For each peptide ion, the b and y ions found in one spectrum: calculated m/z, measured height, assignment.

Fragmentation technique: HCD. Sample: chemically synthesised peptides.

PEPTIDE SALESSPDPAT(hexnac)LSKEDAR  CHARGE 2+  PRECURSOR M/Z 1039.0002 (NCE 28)
    159.076 : 7 "b2"
    175.119 : 7 "y1"
    246.156 : 100 "y2"
    272.160 : 41 "b3"
    401.203 : 42 "b4"
    488.235 : 10 "b5"
    490.226 : 10 "y4"
    575.267 : 36 "b6"
    705.353 : 35 "y6"
    751.870 : 9 "y12(2+)"
    787.347 : 39 "b8"
    818.437 : 18 "y7"
    838.902 : 8 "y14(2+)"
    858.912 : 7 "b15(2+)"
    959.966 : 7 "y16(2+)"
    1290.654 : 91 "y10"
    1502.733 : 73 "y12"
    1589.765 : 7 "y13"

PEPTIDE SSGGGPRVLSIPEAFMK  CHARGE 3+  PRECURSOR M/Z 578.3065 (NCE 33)
    147.113 : 25 "y1"
    175.071 : 28 "b2"
    278.153 : 20 "y2"
    346.136 : 2 "b5"
    361.681 : 49 "y6(2+)"
    406.225 : 1 "b9(2+)"
    418.223 : 5 "y7(2+)"
    425.222 : 16 "y3"
    496.259 : 22 "y4"
    567.815 : 3 "y10(2+)"
    599.290 : 3 "b7"
    625.301 : 12 "y5"
    694.392 : 2 "y12(2+)"
    698.358 : 9 "b8"
    722.354 : 100 "y6"
    722.903 : 5 "y13(2+)"
    751.413 : 14 "y14(2+)"
    779.924 : 72 "y15(2+)"
    811.442 : 11 "b9"
    823.440 : 15 "y16(2+)"
    835.438 : 2 "y7"
    898.474 : 36 "b10"
    922.470 : 10 "y8"
    1011.558 : 13 "b11"
    1035.554 : 2 "y9"
    1134.623 : 11 "y10"

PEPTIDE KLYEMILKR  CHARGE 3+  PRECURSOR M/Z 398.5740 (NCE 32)
    175.119 : 79 "y1"
    208.653 : 5 "y3(2+)"
    242.186 : 6 "b2"
    303.214 : 34 "y2"
    330.715 : 6 "y5(2+)"
    405.250 : 3 "b3"
    416.298 : 100 "y3"
    476.768 : 15 "y7(2+)"
    529.382 : 50 "y4"
    533.310 : 4 "y8(2+)"
    534.292 : 27 "b4"
    660.423 : 48 "y5"
    665.333 : 7 "b5"
    789.465 : 56 "y6"
    952.528 : 17 "y7"

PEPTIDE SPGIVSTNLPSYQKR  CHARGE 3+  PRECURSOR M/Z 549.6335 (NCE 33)
    175.119 : 6 "y1"
    185.092 : 10 "b2"
    242.114 : 18 "b3"
    303.214 : 2 "y2"
    341.188 : 2 "y5(2+)"
    355.198 : 7 "b4"
    389.714 : 25 "y6(2+)"
    431.272 : 3 "y3"
    446.256 : 2 "y7(2+)"
    454.266 : 7 "b5"
    503.277 : 1 "y8(2+)"
    541.298 : 1 "b6"
    553.801 : 4 "y9(2+)"
    594.336 : 6 "y4"
    597.317 : 9 "y10(2+)"
    642.346 : 2 "b7"
    646.852 : 11 "y11(2+)"
    681.368 : 16 "y5"
    731.904 : 6 "y13(2+)"
    756.389 : 6 "b8"
    778.421 : 100 "y6"
    780.431 : 6 "y14(2+)"
    869.473 : 1 "b9"
    891.505 : 6 "y7"
    1005.548 : 5 "y8"
    1106.595 : 2 "y9"
    1193.627 : 4 "y10"

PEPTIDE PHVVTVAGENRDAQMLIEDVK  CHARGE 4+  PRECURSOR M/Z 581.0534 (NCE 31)
    147.113 : 22 "y1"
    235.119 : 70 "b2"
    246.181 : 57 "y2"
    267.655 : 4 "b5(2+)"
    302.171 : 5 "y5(2+)"
    317.190 : 4 "b6(2+)"
    334.187 : 28 "b3"
    352.708 : 6 "b7(2+)"
    358.713 : 4 "y6(2+)"
    361.208 : 18 "y3"
    433.256 : 25 "b4"
    490.251 : 37 "y4"
    534.303 : 45 "b5"
    580.812 : 19 "b11(2+)"
    581.295 : 36 "y10(2+)"
    603.335 : 97 "y5"
    633.372 : 38 "b6"
    638.326 : 6 "b12(2+)"
    659.345 : 2 "y11(2+)"
    673.844 : 29 "b13(2+)"
    704.409 : 10 "b7"
    716.419 : 52 "y6"
    737.873 : 100 "b14(2+)"
    761.430 : 5 "b8"
    780.888 : 8 "y13(2+)"
    803.394 : 25 "b15(2+)"
    809.399 : 67 "y14(2+)"
    844.917 : 46 "y15(2+)"
    847.459 : 29 "y7"
    859.936 : 4 "b16(2+)"
    894.451 : 5 "y16(2+)"
    1160.617 : 1 "b11"

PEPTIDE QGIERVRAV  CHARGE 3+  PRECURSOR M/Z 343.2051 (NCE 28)
    118.086 : 3 "y1"
    189.123 : 3 "y2"
    300.701 : 28 "y5(2+)"
    345.224 : 9 "y3"
    365.222 : 100 "y6(2+)"
    421.764 : 36 "y7(2+)"
    444.293 : 11 "y4"
    450.275 : 83 "y8(2+)"
    455.764 : 3 "b8(2+)"

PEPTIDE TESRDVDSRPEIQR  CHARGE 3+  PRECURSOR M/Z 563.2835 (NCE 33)
    175.119 : 4 "y1"
    321.682 : 2 "y5(2+)"
    416.262 : 1 "y3"
    443.249 : 100 "y7(2+)"
    523.747 : 4 "b9(2+)"
    550.296 : 4 "y9(2+)"
    589.258 : 2 "b5"
    607.810 : 1 "y10(2+)"
    636.794 : 4 "b11(2+)"
    642.357 : 8 "y5"
    757.366 : 2 "b13(2+)"
    803.353 : 34 "b7"

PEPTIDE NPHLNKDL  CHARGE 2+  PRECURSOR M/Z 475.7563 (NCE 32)
    132.102 : 25 "y1"
    212.103 : 3 "b2"
    247.129 : 25 "y2"
    349.162 : 8 "b3"
    370.208 : 100 "y6(2+)"
    375.224 : 11 "y3"
    410.209 : 14 "b7(2+)"
    418.735 : 29 "y7(2+)"
    462.246 : 5 "b4"
    489.267 : 16 "y4"
    576.289 : 4 "b5"
    602.351 : 21 "y5"
    704.384 : 3 "b6"
    739.410 : 23 "y6"

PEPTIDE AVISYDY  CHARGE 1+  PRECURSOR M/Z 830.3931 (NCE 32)
    171.113 : 100 "b2"
    182.081 : 22 "y1"
    284.197 : 49 "b3"
    297.108 : 74 "y2"
    371.229 : 31 "b4"
    460.171 : 21 "y3"
    547.203 : 10 "y4"